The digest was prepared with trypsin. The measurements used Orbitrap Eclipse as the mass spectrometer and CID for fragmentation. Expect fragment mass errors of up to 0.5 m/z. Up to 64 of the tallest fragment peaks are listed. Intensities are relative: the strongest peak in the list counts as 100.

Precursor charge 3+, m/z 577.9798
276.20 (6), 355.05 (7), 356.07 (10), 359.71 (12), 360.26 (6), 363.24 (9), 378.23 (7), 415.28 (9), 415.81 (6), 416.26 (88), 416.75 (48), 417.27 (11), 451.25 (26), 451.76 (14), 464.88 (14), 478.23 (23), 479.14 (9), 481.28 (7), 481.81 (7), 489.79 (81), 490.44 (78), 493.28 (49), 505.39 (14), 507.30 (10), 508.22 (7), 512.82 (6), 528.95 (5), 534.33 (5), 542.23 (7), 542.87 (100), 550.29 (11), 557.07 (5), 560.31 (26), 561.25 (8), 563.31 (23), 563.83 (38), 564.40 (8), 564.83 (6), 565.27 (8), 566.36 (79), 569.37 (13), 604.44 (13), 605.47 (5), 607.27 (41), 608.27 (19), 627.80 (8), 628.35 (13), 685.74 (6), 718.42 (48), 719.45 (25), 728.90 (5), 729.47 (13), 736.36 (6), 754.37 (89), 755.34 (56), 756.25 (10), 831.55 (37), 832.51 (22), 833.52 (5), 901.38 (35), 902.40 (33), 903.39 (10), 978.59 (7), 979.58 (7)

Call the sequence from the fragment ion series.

The precursor m/z of 577.9798 at charge 3+ translates to a neutral mass of 1730.918 Da.

y series, read from the C-terminus, beginning at water plus a proton (19.018):
y2 276.20: +257.18 = perhaps A + W, or C(+57.02) + P, or E + Q, or R + T (order unknown)
y3 363.24: +87.04 = S
y4 478.23: +114.99 = D
y5 607.27: +129.04 = E
y6 754.37: +147.10 = F
y7 901.38: +147.01 = F
Difference between MH+ and the last y ion: 830.54 = a stretch of undetermined residues

b ions: N-terminus first, starting mass one proton (1.007):
b2 505.39: +504.38 = perhaps A + E, or L/I + S, or T + V, after taking off the terminal +304.21 (order unknown)
b3 604.44: +99.05 = V
b4 718.42: +113.98 = N
b5 831.55: +113.13 = L/I
b6 978.59: +147.04 = F

What the steps support is (504.38 Da)VNLFFEDS(257.18 Da); they leave the rest open. Any L could be I.

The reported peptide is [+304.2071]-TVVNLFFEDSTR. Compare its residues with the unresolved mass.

[+304.2071]-TV weighs 504.323, for the gap of 504.38.
TR weighs 257.149, for the gap of 257.18.
Its calculated mass is 1730.916 Da, and the precursor gives 1730.918.

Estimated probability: 0.99
Annotation: 276.20 is y2, 363.24 is y3, 478.23 is y4, 607.27 is y5, 754.37 is y6, 901.38 is y7, 451.25 is y7++, 505.39 is b2, 604.44 is b3, 718.42 is b4, 831.55 is b5, 978.59 is b6, 489.79 is b6++, 563.83 is b7++, 628.35 is b8++, 728.90 is b10++, 736.36 is y6-H2O, 378.23 is a1, 479.14 is y4 M+1, 605.47 is b3 M+1, 608.27 is y5 M+1, 719.45 is b4 M+1, 755.34 is y6 M+1, 832.51 is b5 M+1